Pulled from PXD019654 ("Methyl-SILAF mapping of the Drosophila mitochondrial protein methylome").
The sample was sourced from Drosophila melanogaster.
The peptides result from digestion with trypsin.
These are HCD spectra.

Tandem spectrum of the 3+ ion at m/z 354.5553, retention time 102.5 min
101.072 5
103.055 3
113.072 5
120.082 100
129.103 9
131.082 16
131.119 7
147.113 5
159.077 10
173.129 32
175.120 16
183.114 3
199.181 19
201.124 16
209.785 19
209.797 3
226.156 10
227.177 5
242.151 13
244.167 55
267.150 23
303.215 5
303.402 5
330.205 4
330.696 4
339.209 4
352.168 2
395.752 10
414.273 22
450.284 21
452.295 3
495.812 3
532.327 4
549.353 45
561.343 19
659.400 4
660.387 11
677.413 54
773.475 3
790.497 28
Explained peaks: 175.120 y1+ +R | 303.215 y2+ +K | 450.284 y3+ +F | 549.353 y4+ +V | 677.413 y5+ +Q | 339.209 y5++ | 790.497 y6+ +L | 395.752 y6++ | 452.295 y7++ +L | 495.812 y8++ +S | 159.077 b2+ +AS | 532.327 y4-NH3+ | 660.387 y5-NH3+ | 330.696 y5-NH3++ | 773.475 y6-NH3+ | 131.082 a2+ | 244.167 a3+ | 173.129 int SL-CO | 183.114 int SL-H2O | 199.181 int LL-CO | 201.124 int SL | 227.177 int LL | 242.151 int LQ | 101.072 Imm-Q | 120.082 Imm-F
Candidate: ASLLQVFKR, probability 0.99
Modifications: none | Molecular formula: C49H84N14O12 | Theoretical neutral mass: 1060.6393 Da | Precursor mass error: +4.5 ppm | Matched intensity: 77% | Protein: GrpE protein homolog, mitochondrial (Roe1, P48604) | Protein positions: 146-154 | Taxon: Drosophila melanogaster | Observed mass: 1060.644 Da